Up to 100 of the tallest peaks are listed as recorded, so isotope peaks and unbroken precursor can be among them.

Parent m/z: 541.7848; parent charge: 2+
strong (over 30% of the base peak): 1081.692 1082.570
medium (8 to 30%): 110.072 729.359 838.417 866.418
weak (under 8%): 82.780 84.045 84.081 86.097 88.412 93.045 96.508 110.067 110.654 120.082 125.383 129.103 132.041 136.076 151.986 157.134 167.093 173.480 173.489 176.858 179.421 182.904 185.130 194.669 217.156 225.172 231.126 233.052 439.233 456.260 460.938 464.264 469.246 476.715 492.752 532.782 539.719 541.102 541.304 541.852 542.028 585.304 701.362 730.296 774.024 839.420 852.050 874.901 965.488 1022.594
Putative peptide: RLADESGHVV
Probability: 0.99
Theoretical neutral mass: 1081.5516 Da | Precursor mass error: +3.2 ppm | Intensity explained: 74% | Backbone bonds with an ion: 5 of 9 | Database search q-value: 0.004 | Protein: Erythropoietin receptor (EPOR, P19235) | Location: 154-163 | Measured neutral mass: 1081.555 Da
Fragment matches: 84.045 [imm(E-H2O)], 86.097 [imm(L/I)], 110.072 [imm(H)], 217.156 [y2], 439.233 [b4-NH3], 456.260 [b4], 532.782 [precursor-H2O 2+], 585.304 [b5], 701.362 [a7], 729.359 [b7], 838.417 [a8], 839.420 [a8 13C], 866.418 [b8], 965.488 [b9], 1082.570 [precursor]

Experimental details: The sample was obtained from Homo sapiens. The samples were not digested with a protease. Measured on Orbitrap Fusion.